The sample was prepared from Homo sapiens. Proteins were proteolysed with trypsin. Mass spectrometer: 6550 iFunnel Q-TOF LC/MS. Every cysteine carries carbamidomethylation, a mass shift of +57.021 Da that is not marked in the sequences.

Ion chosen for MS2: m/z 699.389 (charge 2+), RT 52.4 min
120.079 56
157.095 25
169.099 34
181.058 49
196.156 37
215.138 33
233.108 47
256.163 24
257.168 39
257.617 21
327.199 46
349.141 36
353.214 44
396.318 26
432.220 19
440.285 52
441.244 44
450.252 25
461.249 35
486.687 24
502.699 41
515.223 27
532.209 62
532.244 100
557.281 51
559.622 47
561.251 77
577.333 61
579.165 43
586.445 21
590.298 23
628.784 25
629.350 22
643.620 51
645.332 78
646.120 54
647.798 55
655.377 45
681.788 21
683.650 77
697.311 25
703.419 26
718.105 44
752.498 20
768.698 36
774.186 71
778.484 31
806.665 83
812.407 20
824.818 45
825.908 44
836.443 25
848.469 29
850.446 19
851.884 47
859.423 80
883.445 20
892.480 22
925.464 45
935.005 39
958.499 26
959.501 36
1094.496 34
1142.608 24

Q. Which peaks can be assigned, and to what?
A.
532.24 → y4
645.33 → y5
859.42 → y7
958.50 → y8
1142.61 → y10
157.10 → b1
256.16 → b2
327.20 → b3
440.29 → b4
515.22 → y4-NH3

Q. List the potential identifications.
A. (carb)-LVAIVDVIDQNR
Match confidence: 85%
Other contenders: none of these [15%]